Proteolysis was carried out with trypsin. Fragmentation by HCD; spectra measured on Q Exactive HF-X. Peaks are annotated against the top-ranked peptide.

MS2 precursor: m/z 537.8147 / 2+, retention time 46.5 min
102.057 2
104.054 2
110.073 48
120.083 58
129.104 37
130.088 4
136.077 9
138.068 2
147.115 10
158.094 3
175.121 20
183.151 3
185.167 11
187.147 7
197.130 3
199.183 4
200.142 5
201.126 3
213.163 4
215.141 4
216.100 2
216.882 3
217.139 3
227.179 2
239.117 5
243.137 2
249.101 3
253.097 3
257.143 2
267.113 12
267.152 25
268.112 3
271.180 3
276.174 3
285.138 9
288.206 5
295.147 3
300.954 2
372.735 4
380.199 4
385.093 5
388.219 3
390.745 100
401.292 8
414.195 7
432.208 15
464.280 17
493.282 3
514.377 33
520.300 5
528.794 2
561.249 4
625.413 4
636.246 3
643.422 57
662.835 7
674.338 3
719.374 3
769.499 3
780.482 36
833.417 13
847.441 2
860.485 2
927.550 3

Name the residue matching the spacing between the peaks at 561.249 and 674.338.
Taking the difference yields 113.089, in agreement with leucine or isoleucine (L/I), residue mass 113.084.

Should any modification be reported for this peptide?
No reportable modification.

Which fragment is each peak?
175.121  y1+
288.206  y2+
401.292  y3+
514.377  y4+
643.422  y5+
780.482  y6+
390.745  y6++
927.550  y7+
464.280  y7++
295.147  b2+
432.208  b3+
561.249  b4+
674.338  b5+
158.094  y1-NH3+
271.180  y2-NH3+
625.413  y5-H2O+
414.195  b3-H2O+
267.152  a2+
199.183  internal-II-CO
215.141  internal-EI-CO
227.179  internal-II
239.117  internal-HE-CO
243.137  internal-EI
249.101  internal-HE-H2O
257.143  internal-FH-CO
267.113  internal-HE
285.138  internal-FH
380.199  internal-HEI
493.282  internal-HEII
102.057  Imm-E
110.073  Imm-H
120.083  Imm-F

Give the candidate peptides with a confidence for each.
1) FFHEIILR, confident, 99%

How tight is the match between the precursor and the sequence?
The calculated m/z comes out at 537.8084, for an error of +11.8 ppm.

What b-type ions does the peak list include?
b2, b3, b4 and b5.

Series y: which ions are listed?
y1, y2, y3, y4, y5, y6 and y7.

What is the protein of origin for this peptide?
DUF2785 domain-containing protein (KII88_08640, A0AB35G249, Leuconostoc gelidum), residues 305 to 312 (shared; other genes: 2).